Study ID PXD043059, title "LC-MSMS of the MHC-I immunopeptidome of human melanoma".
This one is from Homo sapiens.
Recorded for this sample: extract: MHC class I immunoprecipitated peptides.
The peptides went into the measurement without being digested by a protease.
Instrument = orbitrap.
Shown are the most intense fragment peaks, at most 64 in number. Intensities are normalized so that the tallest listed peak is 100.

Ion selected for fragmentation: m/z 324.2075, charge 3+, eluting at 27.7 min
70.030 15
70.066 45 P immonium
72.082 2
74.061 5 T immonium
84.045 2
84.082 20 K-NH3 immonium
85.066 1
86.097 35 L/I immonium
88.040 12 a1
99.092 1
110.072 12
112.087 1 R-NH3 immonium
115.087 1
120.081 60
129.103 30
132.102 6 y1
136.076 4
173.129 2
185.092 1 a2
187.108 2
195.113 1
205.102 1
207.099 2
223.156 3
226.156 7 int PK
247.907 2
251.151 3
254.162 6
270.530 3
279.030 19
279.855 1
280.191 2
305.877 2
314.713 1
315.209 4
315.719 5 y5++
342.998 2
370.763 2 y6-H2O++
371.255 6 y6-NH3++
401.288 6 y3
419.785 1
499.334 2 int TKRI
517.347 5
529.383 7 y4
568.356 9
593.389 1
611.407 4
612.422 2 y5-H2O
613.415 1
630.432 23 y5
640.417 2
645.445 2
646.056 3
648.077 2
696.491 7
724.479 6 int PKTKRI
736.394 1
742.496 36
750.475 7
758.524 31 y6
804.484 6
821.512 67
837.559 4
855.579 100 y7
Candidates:
1. DPKTKRIL | very high, 99%
Modifications: none | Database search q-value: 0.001 | From protein: Interstitial collagenase (MMP1, P03956) | Stretches of unproven order: R6-I7